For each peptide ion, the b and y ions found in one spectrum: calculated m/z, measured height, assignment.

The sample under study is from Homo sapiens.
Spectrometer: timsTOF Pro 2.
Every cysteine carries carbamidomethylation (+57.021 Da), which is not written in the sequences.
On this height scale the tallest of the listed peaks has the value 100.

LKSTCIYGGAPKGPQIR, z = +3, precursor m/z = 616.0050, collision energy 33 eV
<pre>
[349.719, 35] (y6^2)
[398.245, 45] (y7^2)
[462.275, 27] (y9^2)
[490.785, 42] (y10^2)
[513.314, 25] (y4)
[570.336, 100] (y5)
[572.317, 36] (y11^2)
[628.859, 51] (y12^2)
[698.431, 27] (y6)
[703.381, 11] (b6)
[708.874, 44] (y13^2)
[795.484, 25] (y7)
[802.914, 34] (y15^2)
[866.521, 11] (y8)
[923.542, 24] (y9)
[980.487, 11] (b9)
[980.564, 27] (y10)
[1143.627, 42] (y11)
</pre>

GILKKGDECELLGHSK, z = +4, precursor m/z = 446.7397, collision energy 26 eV
<pre>
[371.204, 18] (y3)
[421.243, 14] (b8^2)
[428.225, 16] (y4)
[472.237, 37] (y8^2)
[541.309, 100] (y5)
[565.779, 26] (b10^2)
[597.408, 42] (b6)
[622.321, 13] (b11^2)
[654.393, 30] (y6)
[686.830, 6] (y12^2)
[712.435, 17] (b7)
[841.478, 6] (b8)
[1001.508, 28] (b9)
[1187.536, 6] (y10)
</pre>

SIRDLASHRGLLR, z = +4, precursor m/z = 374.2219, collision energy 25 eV
<pre>
[236.629, 55] (b4^2)
[307.708, 41] (y5^2)
[357.224, 26] (b3)
[376.238, 59] (y6^2)
[419.754, 40] (y7^2)
[455.272, 43] (y8^2)
[458.309, 69] (y4)
[472.251, 100] (b4)
[511.815, 22] (y9^2)
[585.336, 11] (b5)
[656.373, 64] (b6)
</pre>

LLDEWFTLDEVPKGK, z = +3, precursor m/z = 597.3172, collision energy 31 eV
<pre>
[332.229, 70] (y3)
[342.202, 100] (b3)
[429.282, 62] (y4)
[443.256, 22] (y8^2)
[528.350, 18] (y5)
[657.393, 40] (y6)
[772.420, 55] (y7)
[822.419, 35] (b14^2)
[885.504, 17] (y8)
[986.552, 17] (y9)
[1133.620, 52] (y10)
[1319.699, 18] (y11)
[1448.742, 18] (y12)
</pre>

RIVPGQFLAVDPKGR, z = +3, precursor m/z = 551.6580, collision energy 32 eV
<pre>
[262.171, 27] (b5^2)
[360.235, 63] (y3)
[369.261, 63] (b3)
[371.714, 36] (y7^2)
[457.288, 100] (y4)
[523.335, 14] (b5)
[572.315, 53] (y5)
[651.394, 81] (b6)
[671.383, 40] (y6)
[742.421, 38] (y7)
[798.462, 74] (b7)
[855.505, 49] (y8)
[911.546, 44] (b8)
[982.583, 32] (b9)
[1002.573, 15] (y9)
[1196.679, 29] (b11)
</pre>

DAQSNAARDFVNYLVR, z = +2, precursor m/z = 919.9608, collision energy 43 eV
<pre>
[550.335, 100] (y4)
[587.242, 44] (b6)
[929.407, 44] (b9)
[1025.542, 16] (y8)
[1175.544, 18] (b11)
</pre>

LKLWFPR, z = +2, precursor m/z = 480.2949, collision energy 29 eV
<pre>
[272.172, 39] (y2)
[355.270, 17] (b3)
[419.240, 44] (y3)
[605.319, 100] (y4)
[718.404, 42] (y5)
[846.498, 9] (y6)
</pre>

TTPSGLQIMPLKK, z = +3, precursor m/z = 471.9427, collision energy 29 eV
<pre>
[275.208, 25] (y2)
[388.292, 24] (y3)
[485.345, 100] (y4)
[606.363, 76] (y11^2)
[616.385, 33] (y5)
[729.469, 59] (y6)
[970.612, 48] (y8)
[1027.633, 26] (y9)
</pre>

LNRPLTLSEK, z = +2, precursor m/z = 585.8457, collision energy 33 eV
<pre>
[228.134, 73] (b2)
[276.155, 100] (y2)
[363.187, 38] (y3)
[384.235, 94] (b3)
[476.271, 40] (y4)
[577.319, 98] (y5)
[594.372, 67] (b5)
[695.420, 95] (b6)
[808.504, 78] (b7)
[895.536, 35] (b8)
[943.557, 17] (y8)
[1024.579, 33] (b9)
</pre>

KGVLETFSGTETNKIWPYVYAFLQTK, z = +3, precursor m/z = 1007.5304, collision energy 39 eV
<pre>
[376.219, 14] (y3)
[398.276, 26] (b4)
[489.303, 54] (y4)
[527.319, 16] (b5)
[615.332, 100] (y10^2)
[707.409, 15] (y6)
[775.435, 12] (b7)
[803.428, 15] (b15^2)
[862.467, 38] (b8)
[870.472, 54] (y7)
[896.467, 32] (b16^2)
[969.540, 74] (y8)
[1149.579, 16] (b11)
[1229.656, 84] (y10)
[1247.636, 38] (y21^2)
[1250.626, 16] (b12)
[1312.158, 26] (y22^2)
[1364.669, 12] (b13)
[1368.700, 12] (y23^2)
[1415.736, 52] (y11)
[1492.764, 14] (b14)
[1528.820, 70] (y12)
</pre>